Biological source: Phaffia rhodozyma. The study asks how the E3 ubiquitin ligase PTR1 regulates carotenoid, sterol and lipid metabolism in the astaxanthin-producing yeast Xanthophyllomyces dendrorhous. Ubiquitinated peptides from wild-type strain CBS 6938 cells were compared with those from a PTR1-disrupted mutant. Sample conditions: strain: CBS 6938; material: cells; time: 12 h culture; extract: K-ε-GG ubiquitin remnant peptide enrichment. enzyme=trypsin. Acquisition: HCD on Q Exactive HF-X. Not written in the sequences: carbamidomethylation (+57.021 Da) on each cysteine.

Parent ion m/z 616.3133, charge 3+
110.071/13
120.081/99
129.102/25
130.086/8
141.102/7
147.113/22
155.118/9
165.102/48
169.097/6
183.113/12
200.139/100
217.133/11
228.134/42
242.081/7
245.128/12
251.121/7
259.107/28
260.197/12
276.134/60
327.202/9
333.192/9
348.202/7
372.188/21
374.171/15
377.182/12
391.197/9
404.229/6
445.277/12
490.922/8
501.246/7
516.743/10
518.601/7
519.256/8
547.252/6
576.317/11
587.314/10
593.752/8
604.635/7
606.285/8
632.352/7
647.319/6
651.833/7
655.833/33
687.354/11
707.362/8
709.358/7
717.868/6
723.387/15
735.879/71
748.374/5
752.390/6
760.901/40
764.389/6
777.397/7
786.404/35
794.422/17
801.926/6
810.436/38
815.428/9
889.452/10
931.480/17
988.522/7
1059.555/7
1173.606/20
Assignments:
| m/z | ion |
|---|---|
| 110.07 | immonium H |
| 120.08 | immonium F |
| 129.10 | y1-18 |
| 130.09 | y1-17 |
| 141.10 | int. PA-28 |
| 147.11 | y1 |
| 169.10 | int. PA |
| 259.11 | b2-17 |
| 260.20 | y2 |
| 276.13 | b2 |
| 372.19 | int. EK[GG] |
| 377.18 | b3 |
| 445.28 | y4 |
| 490.92 | y12^3+ |
| 576.32 | y5 |
| 587.31 | y9^2+ |
| 651.83 | y10^2+ |
| 687.35 | y11^2+ |
| 723.39 | y6 |
| 735.88 | y12^2+ |
| 748.37 | int. PAEK[GG]HA |
| 777.40 | y7-17 |
| 786.40 | y13^2+ |
| 794.42 | y7 |
| 931.48 | y8 |
Proposed sequence: FQTPAEK[GG]HAFMGQLK 99%
PTMs: a diglycine remnant of ubiquitin on K7 | Precursor error: -0.8 ppm | Share of listed intensity explained: 48% | Protein match: 60s ribosomal protein l3 (A0A0F7SSD0) | Position in protein: 371-385 | Observed mass: 1845.918 Da | Residues whose order the peaks leave open: F1-Q2, G12-Q13